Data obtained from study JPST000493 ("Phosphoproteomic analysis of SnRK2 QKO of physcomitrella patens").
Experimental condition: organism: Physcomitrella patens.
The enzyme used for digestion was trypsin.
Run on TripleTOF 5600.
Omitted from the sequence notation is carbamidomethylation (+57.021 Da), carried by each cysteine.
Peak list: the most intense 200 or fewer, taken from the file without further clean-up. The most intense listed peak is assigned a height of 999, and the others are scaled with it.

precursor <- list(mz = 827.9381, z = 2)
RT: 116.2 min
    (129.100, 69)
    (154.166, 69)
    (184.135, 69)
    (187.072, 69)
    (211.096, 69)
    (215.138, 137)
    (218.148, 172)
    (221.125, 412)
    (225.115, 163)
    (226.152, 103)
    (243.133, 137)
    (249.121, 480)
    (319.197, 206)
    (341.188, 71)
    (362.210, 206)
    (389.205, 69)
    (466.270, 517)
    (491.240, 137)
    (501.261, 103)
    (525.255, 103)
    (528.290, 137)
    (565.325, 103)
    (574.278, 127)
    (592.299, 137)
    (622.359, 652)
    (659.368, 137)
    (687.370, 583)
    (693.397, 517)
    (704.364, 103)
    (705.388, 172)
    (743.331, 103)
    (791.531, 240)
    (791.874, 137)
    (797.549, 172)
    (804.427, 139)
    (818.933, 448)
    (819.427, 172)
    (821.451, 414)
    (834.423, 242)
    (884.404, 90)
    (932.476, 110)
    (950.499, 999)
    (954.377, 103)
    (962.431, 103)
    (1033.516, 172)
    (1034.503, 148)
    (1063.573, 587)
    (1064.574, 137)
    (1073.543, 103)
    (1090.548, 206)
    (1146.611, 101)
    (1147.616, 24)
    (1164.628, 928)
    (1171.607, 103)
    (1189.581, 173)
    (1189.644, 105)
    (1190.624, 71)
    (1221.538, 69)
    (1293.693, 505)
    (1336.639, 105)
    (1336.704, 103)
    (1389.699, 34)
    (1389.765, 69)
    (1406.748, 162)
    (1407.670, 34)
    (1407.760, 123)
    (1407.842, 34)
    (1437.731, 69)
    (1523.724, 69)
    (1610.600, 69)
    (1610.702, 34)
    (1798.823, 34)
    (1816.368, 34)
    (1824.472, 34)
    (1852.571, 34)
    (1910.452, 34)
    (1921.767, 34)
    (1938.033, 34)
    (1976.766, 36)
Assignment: TFIETIEQAGVFTAK
Match confidence: 99%
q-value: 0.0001
Peak identities: [(215.138, "int TI"), (218.148, "y2"), (221.125, "a2"), (243.133, "int IE"), (249.121, "b2"), (319.197, "y3"), (362.210, "b3"), (466.270, "y4"), (565.325, "y5"), (574.278, "b5-H2O"), (592.299, "b5"), (622.359, "y6"), (687.370, "b6-H2O"), (693.397, "y7"), (705.388, "b6"), (804.427, "y8-NH3"), (818.933, "precursor-H2O²⁺"), (821.451, "y8"), (834.423, "b7"), (932.476, "y9-H2O"), (950.499, "y9"), (1033.516, "b9"), (1063.573, "y10"), (1064.574, "y10 13C"), (1090.548, "b10"), (1146.611, "y11-H2O"), (1147.616, "y11-H2O 13C"), (1164.628, "y11"), (1171.607, "b11-H2O"), (1293.693, "y12"), (1336.704, "b12"), (1389.699, "y13-NH3"), (1406.748, "y13"), (1407.760, "y13 13C"), (1437.731, "b13")]